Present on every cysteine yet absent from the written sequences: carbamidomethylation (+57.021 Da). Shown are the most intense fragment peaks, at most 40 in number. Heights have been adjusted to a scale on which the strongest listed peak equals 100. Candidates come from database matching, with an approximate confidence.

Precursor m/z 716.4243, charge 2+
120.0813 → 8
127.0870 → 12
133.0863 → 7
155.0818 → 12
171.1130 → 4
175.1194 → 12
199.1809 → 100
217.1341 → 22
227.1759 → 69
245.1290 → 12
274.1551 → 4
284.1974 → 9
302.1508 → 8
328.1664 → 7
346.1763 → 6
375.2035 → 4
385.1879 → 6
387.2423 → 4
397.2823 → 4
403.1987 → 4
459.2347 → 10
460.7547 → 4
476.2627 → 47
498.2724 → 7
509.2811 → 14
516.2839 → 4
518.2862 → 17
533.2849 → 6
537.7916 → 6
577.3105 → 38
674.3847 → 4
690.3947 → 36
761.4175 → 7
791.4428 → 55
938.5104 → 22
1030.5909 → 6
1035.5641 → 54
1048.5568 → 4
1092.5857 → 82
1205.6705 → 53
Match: LILGPFTLTPGFR - secure, 99%
PTMs: none
Chemical formula: C70H110N16O16
Theoretical neutral mass: 1430.8286 Da
Precursor error: +3.8 ppm
Share of listed intensity explained: 92%
Backbone bonds with an ion: 9 of 12
Stretches of unproven order: P10-F12
Matched peaks: 199.1809: a2 | 1092.5857: y10 | 227.1759: b2 | 791.4428: y7 | 1035.5641: y9 | 1205.6705: y11 | 476.2627: y4 | 577.3105: y5 | 690.3947: y6 | 938.5104: y8 | 217.1341: int(PF-CO) | 518.2862: y9++ | 509.2811: y9-H2O++ | 127.0870: int(GP-CO) | 245.1290: int(PF) | 155.0818: int(GP) | 175.1194: y1 | 459.2347: y4-NH3 | 284.1974: int(ILG) | 120.0813: F immonium | 302.1508: int(GPF) | 328.1664: int(PFT-H2O) | 537.7916: y10-H2O++ | 346.1763: int(PFT) | 397.2823: b4 | 403.1987: int(GPFT) | 171.1130: int(LG) | 460.7547: y8-H2O++

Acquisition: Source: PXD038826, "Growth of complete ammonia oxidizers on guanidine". organism=Candidatus Nitrospira inopinata. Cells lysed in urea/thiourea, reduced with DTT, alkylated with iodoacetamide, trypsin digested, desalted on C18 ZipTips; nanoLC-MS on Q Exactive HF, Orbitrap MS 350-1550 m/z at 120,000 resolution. Protease used: trypsin. MS instrument: Q Exactive HF | fragmentation: HCD.